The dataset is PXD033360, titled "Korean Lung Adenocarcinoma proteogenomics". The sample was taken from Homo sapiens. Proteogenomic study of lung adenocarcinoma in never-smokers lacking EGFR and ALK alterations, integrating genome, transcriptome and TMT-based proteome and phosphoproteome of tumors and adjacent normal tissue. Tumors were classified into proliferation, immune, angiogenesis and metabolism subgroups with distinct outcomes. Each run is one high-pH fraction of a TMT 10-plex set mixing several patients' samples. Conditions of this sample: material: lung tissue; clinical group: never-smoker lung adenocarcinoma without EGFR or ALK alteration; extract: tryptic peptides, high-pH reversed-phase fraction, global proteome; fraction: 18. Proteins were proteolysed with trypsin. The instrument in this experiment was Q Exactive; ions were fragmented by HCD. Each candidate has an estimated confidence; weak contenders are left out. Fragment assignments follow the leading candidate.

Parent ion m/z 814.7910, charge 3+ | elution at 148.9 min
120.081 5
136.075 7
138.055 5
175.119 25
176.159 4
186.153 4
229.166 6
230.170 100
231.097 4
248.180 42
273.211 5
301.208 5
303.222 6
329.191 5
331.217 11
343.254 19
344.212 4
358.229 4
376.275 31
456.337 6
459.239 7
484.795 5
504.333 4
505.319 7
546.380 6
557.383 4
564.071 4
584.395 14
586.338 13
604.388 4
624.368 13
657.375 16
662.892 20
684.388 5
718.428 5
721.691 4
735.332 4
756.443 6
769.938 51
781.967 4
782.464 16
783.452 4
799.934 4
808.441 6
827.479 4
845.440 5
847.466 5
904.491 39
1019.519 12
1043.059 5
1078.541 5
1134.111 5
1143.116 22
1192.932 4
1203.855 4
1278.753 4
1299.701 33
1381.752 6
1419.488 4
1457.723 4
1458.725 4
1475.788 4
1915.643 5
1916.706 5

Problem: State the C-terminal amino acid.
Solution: Lysine, K.

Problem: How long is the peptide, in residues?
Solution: Residues: 19.

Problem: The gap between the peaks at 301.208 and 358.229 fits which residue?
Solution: The difference is 57.021, which corresponds to glycine (G), residue mass 57.021.

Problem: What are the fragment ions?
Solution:
376.275 → y(1)
505.319 → y(2)
604.388 → y(3)
718.428 → y(4)
847.466 → y(5)
904.491 → y(6)
1019.519 → y(7)
808.441 → y(12)(2+)
1043.059 → y(17)(2+)
301.208 → b(1)
358.229 → b(2)
584.395 → b(4)
827.479 → b(7)
662.892 → b(11)(2+)
769.938 → b(13)(2+)
799.934 → y(12)-NH3(2+)
273.211 → a(1)
230.170 → intact tag

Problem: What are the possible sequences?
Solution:
1) (+229.16)-AGLLAGDRLVEVN(+0.98)GENVEK(+229.16) (0.99)

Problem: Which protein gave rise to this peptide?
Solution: Na(+)/H(+) exchange regulatory cofactor NHE-RF1 (NHERF1, O14745), residues 51 to 69.